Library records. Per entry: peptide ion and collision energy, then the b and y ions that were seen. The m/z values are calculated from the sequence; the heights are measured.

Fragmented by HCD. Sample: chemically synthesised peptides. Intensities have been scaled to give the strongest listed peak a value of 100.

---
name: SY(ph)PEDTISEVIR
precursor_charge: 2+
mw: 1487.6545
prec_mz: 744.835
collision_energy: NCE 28
Mz: [175.12, 288.20, 331.07, 387.27, 516.31, 557.16, 579.80, 603.35, 701.32, 716.43, 817.48, 932.50, 1061.55, 1158.60]
relInt: [8, 5, 63, 2, 2, 2, 100, 22, 2, 13, 16, 30, 11, 76]
assignment: ["y1", "y2", "b2", "y3", "y4", "b4", "y10++", "y5", "y11++", "y6", "y7", "y8", "y9", "y10"]

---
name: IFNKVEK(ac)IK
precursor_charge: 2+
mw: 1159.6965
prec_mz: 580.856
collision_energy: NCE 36
Mz: [147.11, 260.20, 261.16, 393.76, 430.30, 450.78, 503.30, 524.31, 559.34, 602.37, 658.41, 786.51, 900.55, 901.51, 1047.62]
relInt: [100, 14, 22, 5, 30, 20, 3, 37, 48, 5, 65, 37, 48, 19, 15]
assignment: ["y1", "y2", "b2", "y6++", "y3", "y7++", "b4", "y8++", "y4", "b5", "y5", "y6", "y7", "b7", "y8"]

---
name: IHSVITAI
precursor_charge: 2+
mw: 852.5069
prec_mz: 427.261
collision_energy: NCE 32
Mz: [132.10, 203.14, 251.15, 304.19, 326.19, 338.18, 437.25, 550.33, 651.38, 722.42]
relInt: [100, 37, 56, 2, 3, 39, 48, 23, 10, 8]
assignment: ["y1", "y2", "b2", "y3", "b6++", "b3", "b4", "b5", "b6", "b7"]

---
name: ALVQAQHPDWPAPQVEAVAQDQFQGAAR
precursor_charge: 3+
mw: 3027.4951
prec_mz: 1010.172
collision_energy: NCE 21
Mz: [175.12, 246.16, 317.19, 374.21, 502.27, 510.75, 546.27, 595.80, 622.31, 631.32, 649.34, 657.83, 695.84, 745.37, 748.41, 770.39, 777.40, 819.92, 857.93, 884.44, 892.43, 893.45, 919.96, 941.97, 960.49, 969.50, 1005.02, 1020.49, 1035.01, 1069.04, 1091.52, 1092.53, 1126.56, 1146.57, 1190.59, 1209.58, 1261.63, 1264.12, 1314.66, 1328.15, 1356.66, 1390.67, 1392.18, 1427.70, 1489.74, 1539.77, 1638.84]
relInt: [12, 21, 6, 39, 21, 6, 9, 6, 9, 6, 24, 6, 3, 3, 9, 18, 18, 33, 82, 36, 52, 21, 79, 18, 12, 64, 21, 64, 6, 15, 100, 45, 9, 24, 39, 3, 18, 12, 67, 12, 6, 15, 6, 6, 3, 3, 3]
assignment: ["y1", "y2", "y3", "y4", "y5", "y9++", "y10++", "y11++", "b11++", "y12++", "y6", "b12++", "y13++", "y14++", "b7", "b14++", "y7", "b15++", "y16++", "b16++", "y8", "y17++", "b17++", "y18++", "b9", "b18++", "b19++", "y9", "y19++", "b20++", "y10", "y20++", "b21++", "b10", "y11", "y22++", "y12", "b23++", "b12", "b24++", "b25++", "y13", "b26++", "b27++", "y14", "b14", "b15"]

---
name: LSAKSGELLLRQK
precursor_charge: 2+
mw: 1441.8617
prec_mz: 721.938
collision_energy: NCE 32
Mz: [147.11, 201.12, 275.17, 400.26, 431.27, 487.29, 522.31, 544.36, 586.36, 621.88, 648.89, 657.44, 665.40, 673.35, 770.52, 786.44, 956.59, 1043.62, 1168.70, 1171.72, 1242.75]
relInt: [11, 8, 4, 7, 13, 10, 9, 15, 39, 28, 8, 13, 35, 5, 18, 3, 46, 100, 4, 12, 9]
assignment: ["y1", "b2", "y2", "b4", "y3", "b5", "y9++", "y4", "y10++", "y11++", "b12++", "y5", "y12++", "b7", "y6", "b8", "y8", "y9", "b11", "y10", "y11"]

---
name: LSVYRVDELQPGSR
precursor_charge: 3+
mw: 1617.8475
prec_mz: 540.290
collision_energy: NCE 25
Mz: [175.12, 201.12, 208.62, 319.17, 416.23, 417.23, 481.75, 538.29, 544.28, 578.81, 602.32, 619.36, 657.37, 660.34, 709.87, 753.39, 786.41, 833.45, 962.49, 1075.58, 1203.64]
relInt: [1, 19, 20, 4, 100, 16, 8, 5, 14, 3, 8, 1, 3, 27, 67, 63, 2, 2, 17, 14, 5]
assignment: ["y1", "b2", "y4++", "y3", "y4", "b7++", "b8++", "b9++", "y5", "y10++", "b10++", "b5", "y6", "y11++", "y12++", "y13++", "y7", "b7", "b8", "b9", "b10"]

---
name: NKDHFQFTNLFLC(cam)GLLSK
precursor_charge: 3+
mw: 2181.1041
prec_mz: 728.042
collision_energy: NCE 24
Mz: [147.11, 509.74, 517.33, 566.76, 623.30, 677.37, 696.84, 753.38, 790.45, 833.40, 937.52, 970.49, 1050.60, 1164.64, 1245.60]
relInt: [25, 12, 12, 38, 100, 50, 50, 25, 88, 12, 88, 12, 25, 25, 12]
assignment: ["y1", "b8++", "y5", "b9++", "b10++", "y6", "b11++", "b12++", "y7", "b13++", "y8", "y16++", "y9", "y10", "b10"]

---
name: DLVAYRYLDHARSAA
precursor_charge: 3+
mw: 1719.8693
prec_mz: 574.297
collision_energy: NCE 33
Mz: [161.09, 229.12, 306.66, 328.19, 364.18, 404.23, 475.26, 580.30, 612.32, 661.83, 697.35, 727.35, 746.89, 803.43, 840.43, 881.45, 1003.50, 1109.56]
relInt: [2, 33, 7, 5, 1, 2, 6, 3, 25, 25, 100, 5, 97, 2, 2, 11, 2, 4]
assignment: ["y2", "b2", "y6++", "b3", "y7++", "y4", "y5", "y10++", "y6", "y11++", "y12++", "y7", "y13++", "y14++", "y8", "b7", "y9", "b9"]

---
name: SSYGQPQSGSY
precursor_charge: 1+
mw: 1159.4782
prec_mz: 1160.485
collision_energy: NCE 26
Mz: [395.16, 523.21, 620.27, 638.28, 748.33, 766.34, 823.36, 835.36, 892.38, 979.41, 986.42]
relInt: [1, 5, 8, 100, 6, 2, 2, 4, 2, 3, 3]
assignment: ["b4", "b5", "b6", "y6", "b7", "y7", "y8", "b8", "b9", "b10", "y9"]

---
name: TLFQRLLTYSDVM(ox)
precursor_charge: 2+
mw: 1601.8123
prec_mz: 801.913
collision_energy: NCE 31
Mz: [166.05, 215.14, 265.12, 380.15, 467.18, 646.37, 669.86, 759.45, 872.54, 973.58, 1136.65, 1223.68, 1338.71, 1388.69, 1437.77]
relInt: [100, 14, 60, 12, 28, 17, 7, 12, 57, 31, 35, 22, 75, 10, 23]
assignment: ["y1", "b2", "y2", "y3", "y4", "b5", "b11++", "b6", "b7", "b8", "b9", "b10", "b11", "y11", "b12"]

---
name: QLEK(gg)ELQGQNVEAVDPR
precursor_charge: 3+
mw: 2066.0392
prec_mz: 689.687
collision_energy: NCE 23
Mz: [242.15, 272.17, 371.19, 387.20, 486.27, 492.26, 514.26, 542.77, 557.30, 606.80, 641.82, 686.35, 691.36, 755.88, 785.42, 898.44, 899.46, 913.46, 983.52, 1084.54]
relInt: [10, 100, 3, 9, 6, 5, 4, 3, 20, 4, 8, 56, 12, 5, 15, 12, 17, 8, 5, 9]
assignment: ["b2", "y2", "b3", "y3", "y4", "b7++", "y9++", "y10++", "y5", "y11++", "b10++", "y6", "b11++", "b12++", "y7", "b15++", "y8", "y15++", "b7", "y10"]

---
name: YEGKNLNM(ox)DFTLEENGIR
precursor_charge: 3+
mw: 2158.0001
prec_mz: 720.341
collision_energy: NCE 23
Mz: [175.12, 288.20, 293.11, 345.22, 350.13, 359.18, 410.20, 415.72, 459.27, 466.25, 478.23, 483.72, 539.78, 541.23, 588.31, 592.27, 614.77, 665.29, 670.81, 705.36, 717.35, 721.83, 727.83, 786.36, 819.40, 830.44, 841.40, 850.88, 907.90, 931.48, 933.95, 936.41, 966.43, 998.48, 1078.55, 1081.46, 1193.58, 1228.53, 1329.58, 1442.66]
relInt: [9, 2, 45, 9, 3, 1, 2, 14, 19, 12, 3, 10, 6, 34, 47, 10, 30, 42, 6, 13, 100, 16, 7, 16, 10, 74, 1, 7, 3, 86, 77, 6, 4, 14, 13, 11, 11, 7, 6, 1]
assignment: ["y1", "y2", "b2", "y3", "b3", "y6++", "b7++", "y7++", "y4", "y8++", "b4", "b8++", "y9++", "b9++", "y5", "b5", "b10++", "b11++", "y11++", "b6", "y6", "b12++", "y12++", "b13++", "b7", "y7", "y14++", "b14++", "b15++", "y8", "y16++", "b16++", "b8", "y17++", "y9", "b9", "y10", "b10", "b11", "b12"]

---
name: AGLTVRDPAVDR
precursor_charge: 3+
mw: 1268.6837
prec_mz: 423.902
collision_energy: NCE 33
Mz: [129.07, 175.12, 242.15, 279.16, 290.15, 343.20, 389.21, 414.72, 460.25, 464.25, 514.78, 557.30, 571.32, 599.83, 672.33, 713.39, 810.45]
relInt: [10, 49, 4, 3, 5, 1, 13, 7, 6, 30, 100, 72, 25, 62, 5, 3, 2]
assignment: ["b2", "y1", "b3", "y5++", "y2", "b4", "y3", "y7++", "y4", "y8++", "y9++", "y5", "y10++", "y11++", "y6", "b7", "b8"]